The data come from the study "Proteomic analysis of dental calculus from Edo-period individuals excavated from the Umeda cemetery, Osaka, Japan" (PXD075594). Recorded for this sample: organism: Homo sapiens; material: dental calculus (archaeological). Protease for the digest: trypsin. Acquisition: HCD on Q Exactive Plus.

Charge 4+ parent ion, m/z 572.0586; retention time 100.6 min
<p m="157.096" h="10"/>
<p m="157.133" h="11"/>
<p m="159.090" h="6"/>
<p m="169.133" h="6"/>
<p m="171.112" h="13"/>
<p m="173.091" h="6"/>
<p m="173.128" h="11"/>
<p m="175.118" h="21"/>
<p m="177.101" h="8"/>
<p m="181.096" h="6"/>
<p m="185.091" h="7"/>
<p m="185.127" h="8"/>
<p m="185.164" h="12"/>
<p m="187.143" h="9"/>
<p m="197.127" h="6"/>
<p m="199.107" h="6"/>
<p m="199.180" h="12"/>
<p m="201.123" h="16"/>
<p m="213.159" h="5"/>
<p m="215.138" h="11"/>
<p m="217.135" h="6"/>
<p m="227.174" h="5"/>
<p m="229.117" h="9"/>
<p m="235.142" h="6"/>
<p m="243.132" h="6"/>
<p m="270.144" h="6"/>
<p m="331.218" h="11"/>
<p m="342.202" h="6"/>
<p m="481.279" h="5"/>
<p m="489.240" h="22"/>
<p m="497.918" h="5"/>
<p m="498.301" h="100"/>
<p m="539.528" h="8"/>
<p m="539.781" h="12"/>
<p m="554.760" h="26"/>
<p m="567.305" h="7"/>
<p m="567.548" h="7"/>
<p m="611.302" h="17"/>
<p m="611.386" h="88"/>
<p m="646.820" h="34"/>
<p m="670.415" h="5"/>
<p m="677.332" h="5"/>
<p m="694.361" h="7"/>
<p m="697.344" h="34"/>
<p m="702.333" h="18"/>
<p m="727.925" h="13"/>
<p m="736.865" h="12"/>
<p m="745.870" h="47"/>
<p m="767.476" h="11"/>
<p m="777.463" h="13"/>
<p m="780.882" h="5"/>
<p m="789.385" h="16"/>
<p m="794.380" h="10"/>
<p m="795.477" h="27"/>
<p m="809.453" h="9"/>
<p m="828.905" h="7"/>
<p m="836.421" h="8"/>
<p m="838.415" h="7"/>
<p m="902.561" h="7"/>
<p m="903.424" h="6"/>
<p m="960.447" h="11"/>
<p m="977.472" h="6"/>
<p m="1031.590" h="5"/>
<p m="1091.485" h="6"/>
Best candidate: RIIDLPSPTALMGPEAYERR
Conf.: near certain
Modified residues: none
Monoisotopic mass: 2284.1998 Da
Bond coverage: 12 of 19
Neutral mass: 2284.205 Da
Fragment matches:
157.10 internal PS-CO
157.13 internal AL-CO
171.11 internal PT-CO
173.09 internal TA
175.12 y1
181.10 internal PT-H2O
185.09 internal PS
185.13 internal AL
199.11 internal PT
199.18 internal II-CO
201.12 internal ID-CO
227.17 internal II
229.12 internal ID
270.14 internal PTA
331.22 y2
342.20 internal IID
481.28 b4-NH3
489.24 y8^2+
498.30 b4
554.76 y9^2+
567.55 prec-H2O^4+
611.30 y10^2+
611.39 b5
646.82 y11^2+
677.33 y5-NH3
694.36 y5
697.34 y12^2+
736.87 y13-H2O^2+
745.87 y13^2+
777.46 b7-H2O
789.39 y14^2+
828.91 y15-H2O^2+
903.42 y7-NH3
960.45 y8-NH3
977.47 y8
1091.49 y9-NH3